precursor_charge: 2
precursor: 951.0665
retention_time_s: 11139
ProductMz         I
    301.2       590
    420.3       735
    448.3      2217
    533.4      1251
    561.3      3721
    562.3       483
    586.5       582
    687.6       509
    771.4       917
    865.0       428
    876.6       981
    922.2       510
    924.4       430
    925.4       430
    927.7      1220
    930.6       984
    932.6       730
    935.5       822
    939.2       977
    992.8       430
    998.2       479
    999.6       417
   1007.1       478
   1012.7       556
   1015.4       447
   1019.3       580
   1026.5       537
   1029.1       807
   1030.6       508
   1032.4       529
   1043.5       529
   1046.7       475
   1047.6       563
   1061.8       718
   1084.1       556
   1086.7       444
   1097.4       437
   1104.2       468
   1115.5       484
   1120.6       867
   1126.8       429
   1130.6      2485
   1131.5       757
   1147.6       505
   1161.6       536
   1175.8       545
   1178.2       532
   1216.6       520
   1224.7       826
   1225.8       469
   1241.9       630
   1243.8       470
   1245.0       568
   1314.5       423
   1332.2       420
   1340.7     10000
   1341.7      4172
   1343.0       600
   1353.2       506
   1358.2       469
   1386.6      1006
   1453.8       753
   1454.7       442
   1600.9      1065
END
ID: [+229.1629]-AFIPLPSAVVQAVFGR
Reliability: 99%
Close rivals: none
PTMs: a TMT 6/10/11-plex tag on the N-terminus
Elemental formula: C88[13C]4H146N21[15N]O21
From protein: Epimerase family protein SDR39U1 (SDR39U1, Q9NRG7)
Location: 240-255
Species: Homo sapiens
Precursor neutral mass: 1900.118 Da
Fragment annotation: y11 at 1130.6, y12 at 1243.8, y13 at 1340.7, y14 at 1453.8, y15 at 1600.9, b1 at 301.2, b2 at 448.3, b3 at 561.3, b5 at 771.4, b8 at 1026.5, b10 at 1224.7, a2 at 420.3, a3 at 533.4, b3 13C at 562.3, y11 13C at 1131.5, b10 13C at 1225.8, y13 13C at 1341.7, y14 13C at 1454.7

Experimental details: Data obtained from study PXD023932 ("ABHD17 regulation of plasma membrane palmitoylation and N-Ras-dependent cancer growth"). The specimen is from Homo sapiens. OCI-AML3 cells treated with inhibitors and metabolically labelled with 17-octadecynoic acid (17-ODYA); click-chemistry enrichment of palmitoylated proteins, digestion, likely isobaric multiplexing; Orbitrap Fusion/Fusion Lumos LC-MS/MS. Conditions of this sample: strain: OCI-AML3; material: cells. Cleaved with trypsin. The method of fragmentation was CID. Fragment tolerance: 0.5 m/z.